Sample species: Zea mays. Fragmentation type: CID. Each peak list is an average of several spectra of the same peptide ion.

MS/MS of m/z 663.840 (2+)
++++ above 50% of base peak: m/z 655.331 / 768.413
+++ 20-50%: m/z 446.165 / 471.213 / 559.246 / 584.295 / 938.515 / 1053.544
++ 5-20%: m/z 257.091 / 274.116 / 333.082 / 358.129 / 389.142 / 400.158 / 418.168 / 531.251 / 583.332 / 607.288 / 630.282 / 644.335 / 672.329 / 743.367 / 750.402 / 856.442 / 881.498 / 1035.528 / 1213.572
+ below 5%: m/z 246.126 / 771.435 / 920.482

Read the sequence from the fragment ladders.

Converting the precursor at m/z 663.840 (2+) to neutral mass gives 1325.665 Da.

The y series is read from the C-terminus and starts from water plus a proton (19.018):
y(n) 358.129: +339.111 = a stretch that the mass alone does not identify
y(n) 471.213: +113.084 = L/I
y(n) 584.295: +113.082 = L/I
y(n) 655.331: +71.036 = A
y(n) 768.413: +113.082 = L/I
y(n) 881.498: +113.085 = L/I
y(n) 938.515: +57.017 = G
y(n) 1053.544: +115.029 = D
y(n) 1213.572: +160.028 = a gap that could be C + G
Interval from the last y ion to the full peptide (MH+): 113.10 = L/I

b series from the N-terminal end, starting value H+ (1.007):
b2 274.116: +273.109 = a gap that could be S + W
b3 389.142: +115.026 = D
b4 446.165: +57.023 = G
b5 559.246: +113.081 = L/I
b6 672.329: +113.083 = L/I
b7 743.367: +71.038 = A
b8 856.442: +113.075 = L/I

Combined: L(160.028 Da)DGLLALL(339.111 Da). These steps give only the mass of each gap. L = Leu or Ile.

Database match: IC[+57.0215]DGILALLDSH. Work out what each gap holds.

Gap 160.028 -> C[+57.0215] (160.031)
Gap 339.111 -> DSH (339.118)
The peptide's calculated mass is 1325.665 Da.

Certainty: 99%
Interpreted peaks: a2 (246.126), b2 (274.116), int. C[+57.0215]DG (333.082), y3 (358.129), b3 (389.142), a4 (418.168), b4 (446.165), y4 (471.213), a5 (531.251), b5 (559.246), y5 (584.295), y11^2 (607.288), a6 (644.335), y6 (655.331), b6 (672.329), b7 (743.367), y7-H2O (750.402), y7 (768.413), b8 (856.442), y8 (881.498), y9 (938.515), y10-H2O (1035.528), y10 (1053.544), y11 (1213.572)